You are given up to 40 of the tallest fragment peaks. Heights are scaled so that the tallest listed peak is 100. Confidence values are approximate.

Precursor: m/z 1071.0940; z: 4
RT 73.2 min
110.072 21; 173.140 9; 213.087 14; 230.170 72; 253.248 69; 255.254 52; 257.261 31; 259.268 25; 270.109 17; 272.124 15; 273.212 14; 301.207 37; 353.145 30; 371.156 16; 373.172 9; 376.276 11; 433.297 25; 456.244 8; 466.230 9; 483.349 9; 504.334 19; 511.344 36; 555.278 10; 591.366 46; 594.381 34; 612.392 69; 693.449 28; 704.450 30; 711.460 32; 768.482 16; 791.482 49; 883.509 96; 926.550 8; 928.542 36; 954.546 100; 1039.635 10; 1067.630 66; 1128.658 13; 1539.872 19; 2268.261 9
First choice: (+229.16)-APITVGDAIPDGTLAYLDEENK(+229.16)PQSVSIHSLSAGK(+229.16)
Est. probability: 90%
Chemical formula: C181[13C]12H313N44[15N]3O61; Error: +7.5 ppm; Explained intensity: 80%; Bonds covered: 17 of 34; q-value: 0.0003; Measured neutral mass: 4280.347 Da
Peaks accounted for: 954.546 b8; 883.509 b7; 230.170 intact tag; 612.392 b4; 1067.630 b9; 791.482 y6; 591.366 y4; 301.207 b1; 511.344 b3; 928.542 y7; 594.381 b4-H2O; 711.460 b5; 704.450 y5; 693.449 b5-H2O; 433.297 y2; 110.072 imm H; 1539.872 y13; 504.334 y3; 270.109 internal PDG; 371.156 internal PDGT; 768.482 b6; 272.124 internal VGD; 273.212 a1; 213.087 internal PD; 1128.658 y9; 376.276 y1; 555.278 internal PDGTLA; 1039.635 a9; 373.172 internal TVGD; 483.349 a3; 926.550 a8

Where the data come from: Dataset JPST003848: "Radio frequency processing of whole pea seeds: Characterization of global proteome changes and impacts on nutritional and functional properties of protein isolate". organism=Lathyrus oleraceus subsp. oleraceus. Sample details: material: seed protein isolate. The proteins underwent trypsin digestion. Which instrument? Q Exactive.